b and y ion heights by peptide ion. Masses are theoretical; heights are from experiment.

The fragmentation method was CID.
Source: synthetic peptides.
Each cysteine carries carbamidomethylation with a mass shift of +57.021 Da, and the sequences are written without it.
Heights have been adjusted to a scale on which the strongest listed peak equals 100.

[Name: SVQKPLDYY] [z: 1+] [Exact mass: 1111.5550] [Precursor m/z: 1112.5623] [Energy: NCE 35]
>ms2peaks
931.488 | 100 (b8); 926.462 | 10 (y7); 798.403 | 52 (y6)
768.425 | 96 (b7); 670.308 | 89 (y5); 653.398 | 16 (b6)
540.314 | 4 (b5); 460.171 | 1 (y3); 443.261 | 7 (b4)
315.166 | 4 (b3)

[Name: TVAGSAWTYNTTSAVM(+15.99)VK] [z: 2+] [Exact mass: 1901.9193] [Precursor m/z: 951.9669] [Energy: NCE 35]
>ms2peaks
1756.821 | 9 (b17); 1702.811 | 2 (y16); 1657.753 | 6 (b16)
1631.773 | 6 (y15); 1574.752 | 6 (y14); 1510.717 | 26 (b15)
1487.720 | 20 (y13); 1416.683 | 87 (y12); 1411.649 | 7 (b14)
1340.612 | 5 (b13); 1253.580 | 5 (b12); 1230.604 | 100 (y11)
1152.532 | 8 (b11); 1129.556 | 65 (y10); 1051.484 | 8 (b10)
966.492 | 37 (y9); 937.441 | 7 (b9); 901.443 | 14 (y17^2)
852.450 | 72 (y8); 816.390 | 10 (y15^2); 787.880 | 4 (y14^2)
774.378 | 9 (b8); 751.402 | 22 (y7); 744.364 | 2 (y13^2)
708.845 | 4 (y12^2); 673.330 | 10 (b7); 650.354 | 27 (y6)
565.282 | 16 (y10^2); 563.322 | 14 (y5); 492.285 | 15 (y4)
487.251 | 6 (b6); 483.750 | 1 (y9^2); 416.214 | 1 (b5)
393.217 | 32 (y3); 329.182 | 2 (b4)

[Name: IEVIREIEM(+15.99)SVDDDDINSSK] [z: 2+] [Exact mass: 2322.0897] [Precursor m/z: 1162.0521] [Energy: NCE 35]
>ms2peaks
1888.884 | 4 (b16); 1775.800 | 11 (b15); 1712.717 | 5 (y15)
1660.773 | 12 (b14); 1545.746 | 15 (b13); 1470.590 | 2 (y13)
1430.720 | 20 (b12); 1341.547 | 6 (y12); 1315.693 | 9 (b11)
1216.624 | 2 (b10); 1194.512 | 6 (y11); 1129.592 | 100 (b9)
1107.480 | 5 (y10); 1105.510 | 3 (y19^2); 1088.999 | 3 (b19^2)
1040.989 | 6 (y18^2); 1008.412 | 10 (y9); 991.455 | 4 (y17^2)
982.557 | 21 (b8); 944.946 | 2 (b16^2); 893.385 | 26 (y8)
888.404 | 2 (b15^2); 853.514 | 8 (b7); 778.358 | 13 (y7)
740.430 | 5 (b6); 663.331 | 11 (y6); 611.388 | 2 (b5)
548.304 | 10 (y5); 435.220 | 4 (y4)

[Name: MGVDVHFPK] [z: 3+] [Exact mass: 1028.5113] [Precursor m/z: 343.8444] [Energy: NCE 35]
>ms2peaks
449.743 | 100 (y8^2); 421.232 | 7 (y7^2); 403.165 | 9 (b4)
391.234 | 3 (y3); 371.698 | 2 (y6^2); 320.150 | 1 (b6^2)
314.184 | 38 (y5^2); 264.650 | 1 (y4^2); 244.166 | 1 (y2)
189.069 | 5 (b2)

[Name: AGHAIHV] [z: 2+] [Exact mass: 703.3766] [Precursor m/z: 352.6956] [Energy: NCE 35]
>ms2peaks
587.305 | 12 (b6); 576.325 | 3 (y5); 450.246 | 5 (b5)
439.266 | 21 (y4); 368.229 | 6 (y3); 337.162 | 9 (b4)
317.177 | 23 (y6^2); 294.156 | 81 (b6^2); 288.666 | 100 (y5^2)
266.125 | 11 (b3); 255.145 | 9 (y2); 129.066 | 2 (b2)
118.086 | 4 (y1)